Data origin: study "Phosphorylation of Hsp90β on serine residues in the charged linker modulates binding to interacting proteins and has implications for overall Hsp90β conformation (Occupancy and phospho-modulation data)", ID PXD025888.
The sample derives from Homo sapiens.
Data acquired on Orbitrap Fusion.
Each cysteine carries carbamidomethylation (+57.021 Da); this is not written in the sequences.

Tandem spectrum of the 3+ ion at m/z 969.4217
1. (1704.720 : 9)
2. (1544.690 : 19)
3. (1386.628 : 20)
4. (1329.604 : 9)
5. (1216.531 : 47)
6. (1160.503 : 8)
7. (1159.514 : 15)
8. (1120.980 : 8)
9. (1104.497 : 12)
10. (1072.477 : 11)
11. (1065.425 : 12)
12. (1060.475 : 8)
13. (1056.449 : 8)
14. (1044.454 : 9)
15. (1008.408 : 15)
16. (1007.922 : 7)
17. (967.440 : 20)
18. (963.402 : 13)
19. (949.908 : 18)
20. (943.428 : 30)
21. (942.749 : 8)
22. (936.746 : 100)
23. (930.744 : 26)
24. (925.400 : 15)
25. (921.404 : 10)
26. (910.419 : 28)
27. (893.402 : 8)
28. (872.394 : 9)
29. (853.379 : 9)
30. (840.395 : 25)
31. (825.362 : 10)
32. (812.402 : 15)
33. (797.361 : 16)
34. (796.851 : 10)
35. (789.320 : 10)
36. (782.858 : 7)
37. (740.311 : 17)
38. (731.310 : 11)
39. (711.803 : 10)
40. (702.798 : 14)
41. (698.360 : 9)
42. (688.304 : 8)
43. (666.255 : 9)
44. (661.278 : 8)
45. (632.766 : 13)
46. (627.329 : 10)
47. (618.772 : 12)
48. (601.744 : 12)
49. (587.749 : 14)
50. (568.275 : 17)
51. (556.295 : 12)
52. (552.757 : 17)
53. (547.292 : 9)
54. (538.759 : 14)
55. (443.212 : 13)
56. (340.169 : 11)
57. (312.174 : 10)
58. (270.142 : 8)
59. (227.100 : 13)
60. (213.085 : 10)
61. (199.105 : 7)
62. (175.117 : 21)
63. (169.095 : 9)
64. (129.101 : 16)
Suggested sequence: RGGS(ph)LDINDGHCGTGLGSEMNAALMHR (prob. 0.99)
Mods: phosphorylation on S4
Molecular formula: C112H185N40O43PS3
Calculated mass: 2905.2419 Da
Precursor error: +0.5 ppm
Explained intensity: 71%
Bonds covered: 19 of 26
Organism: Homo sapiens
Residues whose order the peaks leave open: R1-D6, I7-N8, G13-T14
Identified fragments:
1. (1704.720 : 9) y16
2. (1544.690 : 19) y15
3. (1386.628 : 20) y13
4. (1329.604 : 9) y12
5. (1216.531 : 47) y11
6. (1160.503 : 8) y10+i
7. (1159.514 : 15) y10
8. (1120.980 : 8) y21^2
9. (1104.497 : 12) b11-98
10. (1072.477 : 11) y9
11. (1065.425 : 12) b10
12. (1060.475 : 8) ?
13. (1056.449 : 8) ?
14. (1044.454 : 9) ?
15. (1008.408 : 15) b9
16. (1007.922 : 7) ?
17. (967.440 : 20) b10-98
18. (963.402 : 13) p-18^3
19. (949.908 : 18) y18^2
20. (943.428 : 30) y8
21. (942.749 : 8) ?
22. (936.746 : 100) p-98^3
23. (930.744 : 26) ?
24. (925.400 : 15) ?
25. (921.404 : 10) y17^2
26. (910.419 : 28) b9-98
27. (893.402 : 8) b8
28. (872.394 : 9) ?
29. (853.379 : 9) ?
30. (840.395 : 25) ?
31. (825.362 : 10) b17-98^2
32. (812.402 : 15) y7
33. (797.361 : 16) b16-98^2+i
34. (796.851 : 10) b16-98^2
35. (789.320 : 10) b15^2
36. (782.858 : 7) ?
37. (740.311 : 17) b15-98^2
38. (731.310 : 11) ?
39. (711.803 : 10) b14-98^2
40. (702.798 : 14) ?
41. (698.360 : 9) y6
42. (688.304 : 8) ?
43. (666.255 : 9) b6
44. (661.278 : 8) b13-98^2
45. (632.766 : 13) b12-98^2
46. (627.329 : 10) y5
47. (618.772 : 12) ?
48. (601.744 : 12) b11^2
49. (587.749 : 14) ?
50. (568.275 : 17) b6-98
51. (556.295 : 12) y4
52. (552.757 : 17) b11-98^2
53. (547.292 : 9) ?
54. (538.759 : 14) ?
55. (443.212 : 13) y3
56. (340.169 : 11) b4-98
57. (312.174 : 10) y2
58. (270.142 : 8) y4-17^2
59. (227.100 : 13) ?
60. (213.085 : 10) ?
61. (199.105 : 7) ?
62. (175.117 : 21) y1
63. (169.095 : 9) ?
64. (129.101 : 16) ?